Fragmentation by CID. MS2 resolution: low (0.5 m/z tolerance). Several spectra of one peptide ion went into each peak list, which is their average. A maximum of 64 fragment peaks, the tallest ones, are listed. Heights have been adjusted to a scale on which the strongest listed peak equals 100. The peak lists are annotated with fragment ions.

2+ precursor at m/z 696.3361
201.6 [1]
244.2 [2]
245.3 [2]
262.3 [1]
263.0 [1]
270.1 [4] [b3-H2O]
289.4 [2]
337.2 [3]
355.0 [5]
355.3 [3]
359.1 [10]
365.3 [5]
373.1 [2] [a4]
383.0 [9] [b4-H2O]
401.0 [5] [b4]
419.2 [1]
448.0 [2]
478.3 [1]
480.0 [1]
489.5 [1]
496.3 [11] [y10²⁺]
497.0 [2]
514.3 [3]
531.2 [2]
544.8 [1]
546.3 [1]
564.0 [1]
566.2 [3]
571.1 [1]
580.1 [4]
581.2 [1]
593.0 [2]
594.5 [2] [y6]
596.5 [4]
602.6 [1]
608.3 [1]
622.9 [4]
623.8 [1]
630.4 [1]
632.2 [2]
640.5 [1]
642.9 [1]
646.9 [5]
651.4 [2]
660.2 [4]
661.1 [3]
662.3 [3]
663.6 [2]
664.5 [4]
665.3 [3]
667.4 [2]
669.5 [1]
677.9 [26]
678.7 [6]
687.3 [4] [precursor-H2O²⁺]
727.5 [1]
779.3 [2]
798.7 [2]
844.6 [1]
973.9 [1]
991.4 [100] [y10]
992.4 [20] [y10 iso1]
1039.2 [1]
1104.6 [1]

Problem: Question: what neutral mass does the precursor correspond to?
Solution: M = (m/z − 1.00728) × 2 = 1390.658 Da.

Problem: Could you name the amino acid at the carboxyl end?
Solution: K, that is, lysine.

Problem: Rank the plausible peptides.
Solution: EASIPDNASTASTK
Confidence: 0.99

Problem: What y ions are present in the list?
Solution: y6 and y10.

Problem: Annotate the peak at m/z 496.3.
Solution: The identity of the m/z 496.3 peak is y10²⁺: the last 10 residues (PDNASTASTK), charge 2+.

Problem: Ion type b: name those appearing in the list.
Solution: b4.

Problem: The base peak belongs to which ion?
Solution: m/z 991.4 is due to y10, that is, the last 10 residues (PDNASTASTK), charge 1+.